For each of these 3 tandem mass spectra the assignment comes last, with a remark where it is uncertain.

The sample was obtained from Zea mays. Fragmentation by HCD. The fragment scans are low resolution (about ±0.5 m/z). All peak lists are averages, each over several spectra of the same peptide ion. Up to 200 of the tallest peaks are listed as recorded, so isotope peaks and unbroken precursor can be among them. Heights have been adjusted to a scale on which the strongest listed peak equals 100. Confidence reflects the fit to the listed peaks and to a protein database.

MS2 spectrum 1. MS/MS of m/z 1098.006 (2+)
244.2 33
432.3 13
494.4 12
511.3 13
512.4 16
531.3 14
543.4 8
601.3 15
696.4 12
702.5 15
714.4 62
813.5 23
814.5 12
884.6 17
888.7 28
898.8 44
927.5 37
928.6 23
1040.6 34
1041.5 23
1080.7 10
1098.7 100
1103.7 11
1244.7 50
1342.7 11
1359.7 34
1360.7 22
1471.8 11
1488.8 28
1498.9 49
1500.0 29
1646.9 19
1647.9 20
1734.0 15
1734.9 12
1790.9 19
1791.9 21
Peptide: ASVFGSSAEDGFLNVWDHEK
Confidence: 99%
Elemental formula: C98H139N25O33 | Explained intensity: 56%
Fragment annotation: y4-NH3 at 511.3, b6-H2O at 531.3, y5-H2O at 696.4, y5 at 714.4, y6 at 813.5, y6 isotope at 814.5, y7 at 927.5, y7 isotope at 928.6, y8 at 1040.6, y8 isotope at 1041.5, y10 at 1244.7, y11-NH3 at 1342.7, y11 at 1359.7, y11 isotope at 1360.7, y12-NH3 at 1471.8, y12 at 1488.8, y14 at 1646.9, y14 isotope at 1647.9, y15 at 1734.0, y15 isotope at 1734.9, y16 at 1790.9, y16 isotope at 1791.9

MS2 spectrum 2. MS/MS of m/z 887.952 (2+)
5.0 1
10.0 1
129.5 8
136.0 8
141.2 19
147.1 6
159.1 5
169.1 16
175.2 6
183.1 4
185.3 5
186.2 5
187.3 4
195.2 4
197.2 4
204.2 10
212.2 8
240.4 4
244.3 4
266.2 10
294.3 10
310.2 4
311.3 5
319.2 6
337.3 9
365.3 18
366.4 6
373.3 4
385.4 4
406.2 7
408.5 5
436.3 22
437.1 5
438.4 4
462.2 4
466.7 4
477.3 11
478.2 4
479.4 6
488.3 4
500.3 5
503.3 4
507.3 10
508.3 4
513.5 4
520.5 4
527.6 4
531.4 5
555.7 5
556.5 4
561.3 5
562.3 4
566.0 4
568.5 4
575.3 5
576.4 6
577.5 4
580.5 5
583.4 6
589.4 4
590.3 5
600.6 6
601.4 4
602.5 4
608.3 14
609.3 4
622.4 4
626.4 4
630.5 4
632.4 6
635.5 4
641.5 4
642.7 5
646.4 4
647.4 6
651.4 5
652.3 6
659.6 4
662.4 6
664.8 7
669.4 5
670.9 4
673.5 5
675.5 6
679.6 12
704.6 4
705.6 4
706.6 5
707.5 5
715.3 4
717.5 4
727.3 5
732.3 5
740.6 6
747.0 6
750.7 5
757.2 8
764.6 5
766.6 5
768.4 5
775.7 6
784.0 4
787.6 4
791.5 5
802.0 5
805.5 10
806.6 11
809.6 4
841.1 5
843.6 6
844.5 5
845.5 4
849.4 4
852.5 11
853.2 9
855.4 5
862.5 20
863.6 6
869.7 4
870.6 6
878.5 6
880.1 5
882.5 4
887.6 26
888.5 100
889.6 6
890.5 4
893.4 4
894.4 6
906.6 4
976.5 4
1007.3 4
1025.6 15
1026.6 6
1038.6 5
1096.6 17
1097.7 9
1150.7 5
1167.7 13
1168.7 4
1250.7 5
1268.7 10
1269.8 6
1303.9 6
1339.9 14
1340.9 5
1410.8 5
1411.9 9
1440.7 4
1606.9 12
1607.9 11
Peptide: APPVAATAAYGTGAVASDGK
Confidence: 99%
Elemental formula: C77H123N21O27 | Explained intensity: 40%
Fragment annotation: Y immonium at 136.0, a2 at 141.2, y1 at 147.1, b2 at 169.1, y2 at 204.2, b3 at 266.2, y3 at 319.2, a4 at 337.3, b4 at 365.3, b4 isotope at 366.4, y4 at 406.2, b5 at 436.3, b5 isotope at 437.1, y5 at 477.3, y5 isotope at 478.2, a6 at 479.4, b6 at 507.3, b6 isotope at 508.3, y11^2+ at 513.5, y6 at 576.4, a7 at 580.5, b7-H2O at 590.3, b7 at 608.3, b7 isotope at 609.3, y7 at 647.4, a8 at 651.4, b8 at 679.6, y9 at 805.5, y19^2+ at 852.5, y10 at 862.5, y10 isotope at 863.6, y11 at 1025.6, y11 isotope at 1026.6, y12 at 1096.6, y12 isotope at 1097.7, y13 at 1167.7, y13 isotope at 1168.7, y14-H2O at 1250.7, y14 at 1268.7, y14 isotope at 1269.8, y15 at 1339.9, y15 isotope at 1340.9, y16 at 1410.8, y18 at 1606.9, y18 isotope at 1607.9

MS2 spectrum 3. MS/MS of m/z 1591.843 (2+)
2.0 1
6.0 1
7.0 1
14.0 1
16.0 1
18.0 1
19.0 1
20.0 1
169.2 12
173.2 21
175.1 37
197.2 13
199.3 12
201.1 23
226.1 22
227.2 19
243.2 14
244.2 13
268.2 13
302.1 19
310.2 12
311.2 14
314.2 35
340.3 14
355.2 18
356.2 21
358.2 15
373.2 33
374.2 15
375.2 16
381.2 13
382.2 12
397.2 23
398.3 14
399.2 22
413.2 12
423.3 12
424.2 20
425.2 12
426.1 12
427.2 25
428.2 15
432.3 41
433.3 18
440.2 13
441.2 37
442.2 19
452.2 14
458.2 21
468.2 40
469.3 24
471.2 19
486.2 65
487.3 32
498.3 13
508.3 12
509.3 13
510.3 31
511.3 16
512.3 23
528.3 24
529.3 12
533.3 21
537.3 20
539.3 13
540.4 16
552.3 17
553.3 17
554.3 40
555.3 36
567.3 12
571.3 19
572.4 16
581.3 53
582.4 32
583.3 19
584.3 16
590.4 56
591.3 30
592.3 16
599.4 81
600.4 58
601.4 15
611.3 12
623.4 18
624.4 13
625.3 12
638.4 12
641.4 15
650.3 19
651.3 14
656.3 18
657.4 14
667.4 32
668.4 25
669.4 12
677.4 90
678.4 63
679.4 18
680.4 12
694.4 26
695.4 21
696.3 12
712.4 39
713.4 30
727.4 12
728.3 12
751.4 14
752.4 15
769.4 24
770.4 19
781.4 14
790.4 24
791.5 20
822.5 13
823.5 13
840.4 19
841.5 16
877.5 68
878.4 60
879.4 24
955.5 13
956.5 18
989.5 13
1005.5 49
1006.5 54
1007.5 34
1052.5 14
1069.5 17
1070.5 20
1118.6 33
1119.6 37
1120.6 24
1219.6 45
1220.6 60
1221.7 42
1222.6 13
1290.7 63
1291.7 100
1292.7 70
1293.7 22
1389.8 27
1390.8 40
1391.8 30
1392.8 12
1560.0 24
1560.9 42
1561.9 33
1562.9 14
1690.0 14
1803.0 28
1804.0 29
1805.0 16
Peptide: ATAELLLGADN(+0.98)PVINQ(+0.98)GLVATLQ(+0.98)SLSGTGSLR
Confidence: 45%
Close rivals: ATAELLLGADN(+0.98)PVIN(+0.98)QGLVATLQ(+0.98)SLSGTGSLR 35%; ATAELLLGADNPVIN(+0.98)Q(+0.98)GLVATLQ(+0.98)SLSGTGSLR 10%
The peaks do not settle the modification site.
Fragment annotation (first sequence): b2 at 173.2, y1 at 175.1, b3-H2O at 226.1, b3 at 244.2, b4-H2O at 355.2, y3-NH3 at 358.2, b4 at 373.2, y3 at 375.2, y4 at 432.3, a5 at 458.2, b5-H2O at 468.2, b5 at 486.2, y5 at 533.3, a6 at 571.3, b6-H2O at 581.3, y6 at 590.4, b6 at 599.4, y7 at 677.4, b7-H2O at 694.4, b7 at 712.4, b8-H2O at 751.4, b8 at 769.4, y8 at 790.4, b9-H2O at 822.5, b9 at 840.4, y9 at 877.5, b10 at 955.5, y10-NH3 at 989.5, y10 at 1006.5, y10 isotope at 1007.5, b11-H2O at 1052.5, b11 at 1070.5, y11 at 1119.6, y11 isotope at 1120.6, y12 at 1220.6, y12 isotope at 1221.7, y13 at 1291.7, y13 isotope at 1292.7, y14 at 1390.8, y14 isotope at 1391.8, y16 at 1560.9, y16 isotope at 1561.9, y17 at 1690.0, y18 at 1804.0, y18 isotope at 1805.0